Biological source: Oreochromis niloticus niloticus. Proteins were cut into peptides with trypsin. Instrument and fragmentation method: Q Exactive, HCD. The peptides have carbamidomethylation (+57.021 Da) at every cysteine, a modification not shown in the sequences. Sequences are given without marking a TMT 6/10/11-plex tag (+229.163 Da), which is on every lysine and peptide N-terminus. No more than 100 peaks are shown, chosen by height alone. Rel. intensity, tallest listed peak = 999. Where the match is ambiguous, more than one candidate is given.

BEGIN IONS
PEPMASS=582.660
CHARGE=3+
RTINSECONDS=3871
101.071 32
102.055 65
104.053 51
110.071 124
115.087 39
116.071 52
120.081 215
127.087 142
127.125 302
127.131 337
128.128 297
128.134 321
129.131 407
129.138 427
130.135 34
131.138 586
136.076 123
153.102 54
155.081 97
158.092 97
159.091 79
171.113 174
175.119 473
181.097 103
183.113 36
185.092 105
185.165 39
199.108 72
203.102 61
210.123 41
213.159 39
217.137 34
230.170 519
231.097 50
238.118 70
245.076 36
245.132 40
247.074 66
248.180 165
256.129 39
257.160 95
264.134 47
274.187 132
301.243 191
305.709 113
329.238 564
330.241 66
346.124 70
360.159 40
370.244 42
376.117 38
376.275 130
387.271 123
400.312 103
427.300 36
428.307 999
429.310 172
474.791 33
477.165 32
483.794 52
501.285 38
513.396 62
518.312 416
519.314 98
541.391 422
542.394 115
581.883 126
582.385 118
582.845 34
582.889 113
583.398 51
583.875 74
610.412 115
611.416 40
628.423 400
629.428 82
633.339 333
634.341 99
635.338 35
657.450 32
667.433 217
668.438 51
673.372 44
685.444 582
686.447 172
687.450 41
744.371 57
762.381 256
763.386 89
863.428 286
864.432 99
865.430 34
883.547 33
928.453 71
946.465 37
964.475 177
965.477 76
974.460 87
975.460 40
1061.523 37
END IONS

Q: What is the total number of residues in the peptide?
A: The peptide has 14 residues.

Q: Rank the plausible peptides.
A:
1) VVISGPTTEDMLVR	very strong

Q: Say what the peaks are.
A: 102.055 [imm E]; 104.053 [imm M]; 127.087 [internal GP-CO]; 127.125 [reporter ion]; 127.131 [reporter ion]; 128.128 [reporter ion]; 128.134 [reporter ion]; 129.131 [reporter ion]; 129.138 [reporter ion]; 130.135 [reporter ion]; 131.138 [reporter ion]; 155.081 [internal GP]; 158.092 [y1-NH3]; 171.113 [internal PT-CO]; 175.119 [y1]; 181.097 [internal PT-H2O]; 185.092 [internal TT-H2O]; 185.165 [internal VI-CO]; 199.108 [internal PT]; 203.102 [internal TT]; 213.159 [internal VI]; 217.137 [internal ML-CO]; 230.170 [tag ion]; 231.097 [internal TE]; 238.118 [internal GPT-H2O]; 245.076 [internal ED]; 245.132 [internal ML]; 247.074 [internal DM]; 256.129 [internal GPT]; 257.160 [y2-NH3]; 274.187 [y2]; 301.243 [a1]; 329.238 [b1]; 330.241 [b1 M+1]; 346.124 [internal TED]; 360.159 [internal DML]; 370.244 [y3-NH3]; 376.117 [internal EDM]; 387.271 [y3]; 400.312 [a2]; 428.307 [b2]; 429.310 [b2 M+1]; 477.165 [internal TEDM]; 501.285 [y4-NH3]; 513.396 [a3]; 518.312 [y4]; 519.314 [y4 M+1]; 541.391 [b3]; 542.394 [b3 M+1]; 610.412 [b4-H2O]; 611.416 [b4-H2O M+1]; 628.423 [b4]; 629.428 [b4 M+1]; 633.339 [y5]; 634.341 [y5 M+1]; 657.450 [a5]; 667.433 [b5-H2O]; 668.438 [b5-H2O M+1]; 685.444 [b5]; 686.447 [b5 M+1]; 687.450 [b5 M+2]; 744.371 [y6-H2O]; 762.381 [y6]; 763.386 [y6 M+1]; 863.428 [y7]; 864.432 [y7 M+1]; 865.430 [y7 M+2]; 883.547 [b7]; 946.465 [y8-H2O]; 964.475 [y8]; 965.477 [y8 M+1]; 1061.523 [y9]

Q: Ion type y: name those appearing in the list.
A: y1, y2, y3, y4, y5, y6, y7, y8 and y9.